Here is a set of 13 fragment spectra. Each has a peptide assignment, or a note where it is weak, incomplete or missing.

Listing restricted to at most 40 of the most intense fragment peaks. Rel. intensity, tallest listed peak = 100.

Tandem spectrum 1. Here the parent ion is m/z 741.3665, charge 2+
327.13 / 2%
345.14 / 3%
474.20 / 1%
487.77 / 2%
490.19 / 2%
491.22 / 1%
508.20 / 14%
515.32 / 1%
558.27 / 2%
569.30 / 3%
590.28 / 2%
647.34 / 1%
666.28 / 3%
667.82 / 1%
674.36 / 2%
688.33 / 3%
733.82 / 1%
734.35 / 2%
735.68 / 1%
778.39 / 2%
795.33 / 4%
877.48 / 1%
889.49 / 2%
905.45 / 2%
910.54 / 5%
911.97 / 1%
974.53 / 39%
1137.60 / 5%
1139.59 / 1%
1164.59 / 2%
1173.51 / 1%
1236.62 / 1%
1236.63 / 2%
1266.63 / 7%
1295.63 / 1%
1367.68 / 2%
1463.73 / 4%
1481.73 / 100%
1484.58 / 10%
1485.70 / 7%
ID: NTEYPVEK(+86.04)LM(+15.99)R
Chance of being right: 0.90
Matched peaks: 327.13 -> b3-18 | 345.14 -> b3 | 487.77 -> y7^2 | 490.19 -> b4-18 | 508.20 -> b4 | 569.30 -> y8^2 | 877.48 -> y6 | 910.54 -> y7-64 | 974.53 -> y7 | 1137.60 -> y8 | 1266.63 -> y9 | 1367.68 -> y10 | 1481.73 -> prec

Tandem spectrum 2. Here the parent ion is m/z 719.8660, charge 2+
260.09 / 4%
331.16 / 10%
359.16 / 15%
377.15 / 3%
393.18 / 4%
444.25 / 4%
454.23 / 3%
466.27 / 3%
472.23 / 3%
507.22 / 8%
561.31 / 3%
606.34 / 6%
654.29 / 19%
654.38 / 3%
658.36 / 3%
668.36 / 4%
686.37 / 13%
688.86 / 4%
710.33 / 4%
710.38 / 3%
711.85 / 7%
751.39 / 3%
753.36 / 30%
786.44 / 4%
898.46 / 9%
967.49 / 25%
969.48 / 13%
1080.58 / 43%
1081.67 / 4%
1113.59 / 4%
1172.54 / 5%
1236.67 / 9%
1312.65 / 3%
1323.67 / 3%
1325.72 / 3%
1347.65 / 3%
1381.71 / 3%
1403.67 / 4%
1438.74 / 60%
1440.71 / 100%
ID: SDGVIK(+86.04)VFNDMK
Chance of being right: 0.90
Matched peaks: 260.09 -> b3 | 331.16 -> a4 | 359.16 -> b4 | 377.15 -> internal FND | 393.18 -> y3 | 454.23 -> b5-18 | 507.22 -> y4 | 654.29 -> y5 | 668.36 -> b6-18 | 686.37 -> b6 | 753.36 -> y6 | 967.49 -> y7 | 1080.58 -> y8 | 1236.67 -> y10

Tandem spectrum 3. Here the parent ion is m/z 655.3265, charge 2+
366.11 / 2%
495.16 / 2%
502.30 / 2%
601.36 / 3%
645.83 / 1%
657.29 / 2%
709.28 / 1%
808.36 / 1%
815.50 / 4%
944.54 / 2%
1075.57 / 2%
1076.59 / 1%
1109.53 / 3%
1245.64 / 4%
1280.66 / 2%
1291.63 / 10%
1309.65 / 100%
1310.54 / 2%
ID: M(+15.99)SMEK(+86.04)VDVLR
Chance of being right: 0.35
Matched peaks: 366.11 -> b3 | 495.16 -> b4 | 502.30 -> y4 | 601.36 -> y5 | 709.28 -> b5 | 808.36 -> b6 | 815.50 -> y6 | 944.54 -> y7 | 1075.57 -> y8

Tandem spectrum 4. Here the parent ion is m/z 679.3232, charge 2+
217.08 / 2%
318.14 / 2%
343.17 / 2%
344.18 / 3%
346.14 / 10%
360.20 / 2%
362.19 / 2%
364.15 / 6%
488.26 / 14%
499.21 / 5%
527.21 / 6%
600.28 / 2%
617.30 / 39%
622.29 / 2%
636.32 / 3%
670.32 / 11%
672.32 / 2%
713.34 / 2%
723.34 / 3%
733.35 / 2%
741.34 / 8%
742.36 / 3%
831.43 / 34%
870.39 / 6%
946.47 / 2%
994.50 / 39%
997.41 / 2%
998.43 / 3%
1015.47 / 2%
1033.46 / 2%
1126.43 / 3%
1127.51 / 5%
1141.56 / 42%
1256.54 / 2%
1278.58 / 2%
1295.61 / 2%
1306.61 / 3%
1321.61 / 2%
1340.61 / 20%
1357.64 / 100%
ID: DTFYK(+86.04)EQQGR
Chance of being right: 0.90
Matched peaks: 217.08 -> b2 | 343.17 -> y3-17 | 344.18 -> internal K(+86.04)E | 346.14 -> b3-18 | 360.20 -> y3 | 364.15 -> b3 | 488.26 -> y4 | 527.21 -> b4 | 600.28 -> y5-17 | 617.30 -> y5 | 670.32 -> prec-18^2 | 723.34 -> b5-18 | 741.34 -> b5 | 831.43 -> y6 | 870.39 -> b6 | 994.50 -> y7 | 1141.56 -> y8 | 1357.64 -> prec

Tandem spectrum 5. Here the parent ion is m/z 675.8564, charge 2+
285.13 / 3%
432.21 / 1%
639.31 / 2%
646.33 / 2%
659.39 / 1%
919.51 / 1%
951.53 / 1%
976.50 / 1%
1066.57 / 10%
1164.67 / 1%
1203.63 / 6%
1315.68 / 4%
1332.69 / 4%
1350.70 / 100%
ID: FHFK(+86.04)LTDQTK
Chance of being right: 0.40
Matched peaks: 285.13 -> b2 | 432.21 -> b3 | 646.33 -> b4 | 919.51 -> y7 | 1066.57 -> y8 | 1203.63 -> y9 | 1350.70 -> prec

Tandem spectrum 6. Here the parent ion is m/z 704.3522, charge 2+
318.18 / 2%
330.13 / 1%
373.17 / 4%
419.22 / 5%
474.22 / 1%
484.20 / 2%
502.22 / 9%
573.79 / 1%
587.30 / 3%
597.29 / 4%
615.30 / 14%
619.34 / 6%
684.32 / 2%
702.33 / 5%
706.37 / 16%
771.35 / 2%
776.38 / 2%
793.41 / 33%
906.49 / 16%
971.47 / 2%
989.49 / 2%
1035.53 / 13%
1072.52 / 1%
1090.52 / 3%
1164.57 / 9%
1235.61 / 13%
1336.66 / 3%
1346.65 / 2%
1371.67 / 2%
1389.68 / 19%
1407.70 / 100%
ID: ATAEEISSK(+72.02)TGNK
Chance of being right: 0.90
Matched peaks: 318.18 -> y3 | 330.13 -> internal AEE | 373.17 -> b4 | 419.22 -> y4 | 474.22 -> a5 | 484.20 -> b5-18 | 502.22 -> b5 | 573.79 -> y10-18^2 | 587.30 -> a6 | 597.29 -> b6-18 | 615.30 -> b6 | 619.34 -> y5 | 684.32 -> b7-18 | 702.33 -> b7 | 706.37 -> y6 | 771.35 -> b8-18 | 776.38 -> y7-17 | 793.41 -> y7 | 906.49 -> y8 | 971.47 -> b9-18 | 989.49 -> b9 | 1035.53 -> y9 | 1072.52 -> b10-18 | 1090.52 -> b10 | 1164.57 -> y10 | 1235.61 -> y11 | 1336.66 -> y12 | 1407.70 -> prec

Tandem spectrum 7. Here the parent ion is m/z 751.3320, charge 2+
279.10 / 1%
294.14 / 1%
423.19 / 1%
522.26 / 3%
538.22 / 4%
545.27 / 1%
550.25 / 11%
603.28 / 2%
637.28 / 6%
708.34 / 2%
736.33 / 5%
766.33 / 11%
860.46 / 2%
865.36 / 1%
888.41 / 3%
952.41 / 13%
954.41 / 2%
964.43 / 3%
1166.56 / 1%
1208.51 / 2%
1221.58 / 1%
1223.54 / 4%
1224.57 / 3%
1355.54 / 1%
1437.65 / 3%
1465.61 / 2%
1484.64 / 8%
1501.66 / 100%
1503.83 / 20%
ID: YDGK(+86.04)WEVDEM(+15.99)K
Chance of being right: 0.85
Matched peaks: 279.10 -> b2 | 294.14 -> y2 | 423.19 -> y3 | 522.26 -> a4 | 538.22 -> y4 | 550.25 -> b4 | 603.28 -> y9-18^2 | 637.28 -> y5 | 708.34 -> a5 | 736.33 -> b5 | 766.33 -> y6 | 865.36 -> b6 | 888.41 -> y7-64 | 952.41 -> y7 | 964.43 -> b7 | 1166.56 -> y8 | 1208.51 -> b9 | 1223.54 -> y9 | 1355.54 -> b10 | 1501.66 -> prec

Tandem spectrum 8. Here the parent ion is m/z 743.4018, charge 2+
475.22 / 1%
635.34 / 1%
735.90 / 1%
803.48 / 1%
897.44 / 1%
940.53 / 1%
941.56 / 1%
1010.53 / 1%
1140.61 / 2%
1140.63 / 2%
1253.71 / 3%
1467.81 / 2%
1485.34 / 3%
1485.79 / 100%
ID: TMLEAHK(+86.04)LDTIK
Chance of being right: 0.40
Matched peaks: 475.22 -> b4 | 803.48 -> y6 | 897.44 -> b7 | 940.53 -> y7 | 1010.53 -> b8 | 1140.63 -> y9 | 1253.71 -> y10 | 1485.79 -> prec

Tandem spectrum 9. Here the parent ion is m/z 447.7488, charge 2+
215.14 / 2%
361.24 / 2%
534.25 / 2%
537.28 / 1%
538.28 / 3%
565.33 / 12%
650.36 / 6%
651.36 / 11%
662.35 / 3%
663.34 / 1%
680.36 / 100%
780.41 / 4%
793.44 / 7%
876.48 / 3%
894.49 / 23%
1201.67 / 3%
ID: TLDGFK(+86.04)K
Chance of being right: 0.90
Matched peaks: 215.14 -> b2 | 361.24 -> y2 | 534.25 -> b5 | 565.33 -> y4 | 662.35 -> y5-18 | 680.36 -> y5 | 793.44 -> y6 | 894.49 -> prec

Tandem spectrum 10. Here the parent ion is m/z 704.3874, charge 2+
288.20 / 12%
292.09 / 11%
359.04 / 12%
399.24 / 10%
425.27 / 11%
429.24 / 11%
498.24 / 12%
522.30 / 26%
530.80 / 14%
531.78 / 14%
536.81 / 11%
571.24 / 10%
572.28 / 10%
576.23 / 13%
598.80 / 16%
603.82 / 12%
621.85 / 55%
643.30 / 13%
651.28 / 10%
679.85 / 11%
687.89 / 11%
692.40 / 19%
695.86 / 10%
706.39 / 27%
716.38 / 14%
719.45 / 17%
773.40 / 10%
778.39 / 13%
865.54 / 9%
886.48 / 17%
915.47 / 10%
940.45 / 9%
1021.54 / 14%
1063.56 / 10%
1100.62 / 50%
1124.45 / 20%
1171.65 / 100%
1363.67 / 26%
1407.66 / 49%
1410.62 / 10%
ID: LSHHLQGLK(+86.04)AAF
Chance of being right: 0.90
Matched peaks: 522.30 -> y4 | 621.85 -> b11^2 | 692.40 -> y6 | 716.38 -> b6 | 773.40 -> b7 | 886.48 -> b8 | 1100.62 -> b9 | 1171.65 -> b10

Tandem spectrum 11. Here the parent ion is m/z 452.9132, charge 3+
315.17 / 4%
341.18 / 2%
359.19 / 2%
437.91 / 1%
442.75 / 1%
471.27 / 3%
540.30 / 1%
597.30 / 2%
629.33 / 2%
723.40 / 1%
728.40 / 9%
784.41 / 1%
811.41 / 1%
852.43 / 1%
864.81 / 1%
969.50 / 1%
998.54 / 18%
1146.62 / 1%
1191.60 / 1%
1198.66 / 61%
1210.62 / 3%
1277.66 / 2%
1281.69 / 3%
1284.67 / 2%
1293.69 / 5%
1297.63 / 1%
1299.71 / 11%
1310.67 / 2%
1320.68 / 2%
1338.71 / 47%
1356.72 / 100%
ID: GTK(+72.02)NRPGNALEK
Chance of being right: 0.70
Matched peaks: 315.17 -> b5^2 | 341.18 -> b3-18 | 359.19 -> b3 | 442.75 -> y8^2 | 471.27 -> internal K(+72.02)NR | 597.30 -> b11-17^2 | 629.33 -> b5 | 728.40 -> y7 | 998.54 -> y9 | 1198.66 -> y10 | 1210.62 -> b11 | 1281.69 -> y11-18 | 1299.71 -> y11 | 1356.72 -> prec

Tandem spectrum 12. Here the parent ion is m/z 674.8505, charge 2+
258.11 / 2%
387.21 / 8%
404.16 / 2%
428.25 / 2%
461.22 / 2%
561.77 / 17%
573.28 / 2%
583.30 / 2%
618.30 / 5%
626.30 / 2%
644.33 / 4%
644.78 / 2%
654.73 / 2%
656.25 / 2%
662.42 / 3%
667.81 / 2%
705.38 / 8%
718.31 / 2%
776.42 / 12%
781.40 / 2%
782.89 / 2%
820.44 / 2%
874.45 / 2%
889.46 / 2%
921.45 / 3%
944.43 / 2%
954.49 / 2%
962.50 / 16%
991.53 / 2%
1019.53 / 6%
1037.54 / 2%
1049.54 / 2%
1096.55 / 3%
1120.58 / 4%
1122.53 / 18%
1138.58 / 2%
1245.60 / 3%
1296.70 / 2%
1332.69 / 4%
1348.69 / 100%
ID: LLC(+57.02)WADAGTK(+86.04)K
Chance of being right: 0.30
Next best: LLC(+57.02)WADAGTKK(+86.04) (0.10)
Matched peaks (top candidate): 258.11 -> internal ADA | 387.21 -> b3 | 561.77 -> y9^2 | 573.28 -> b4 | 644.33 -> b5 | 705.38 -> y6 | 776.42 -> y7 | 962.50 -> y8 | 1122.53 -> y9 | 1348.69 -> prec

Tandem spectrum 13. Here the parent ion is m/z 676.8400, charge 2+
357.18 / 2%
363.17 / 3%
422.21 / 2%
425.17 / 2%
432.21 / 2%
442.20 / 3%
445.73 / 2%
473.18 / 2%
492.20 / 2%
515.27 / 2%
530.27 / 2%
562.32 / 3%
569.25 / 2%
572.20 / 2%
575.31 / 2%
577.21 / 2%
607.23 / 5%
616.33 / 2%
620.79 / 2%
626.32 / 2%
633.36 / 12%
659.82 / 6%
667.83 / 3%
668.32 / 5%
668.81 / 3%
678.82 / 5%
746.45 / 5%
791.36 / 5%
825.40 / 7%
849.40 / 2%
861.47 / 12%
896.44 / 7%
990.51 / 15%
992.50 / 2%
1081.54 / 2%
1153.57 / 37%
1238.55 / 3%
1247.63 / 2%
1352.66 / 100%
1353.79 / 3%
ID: AQYEDIAQK(+72.02)SK
Chance of being right: 0.70
Next best: AQYEDIAQKSK(+72.02) (0.15)
Matched peaks (top candidate): 363.17 -> b3 | 492.20 -> b4 | 562.32 -> y4 | 607.23 -> b5 | 616.33 -> y5-17 | 633.36 -> y5 | 667.83 -> prec-18^2 | 668.32 -> prec-17^2 | 746.45 -> y6 | 791.36 -> b7 | 861.47 -> y7 | 990.51 -> y8 | 1153.57 -> y9

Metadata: Biological source: Mus musculus. The protease here was trypsin. Acquisition instrument: timsTOF Pro. Fragments with a clear isotope pattern were recalculated as singly charged ions.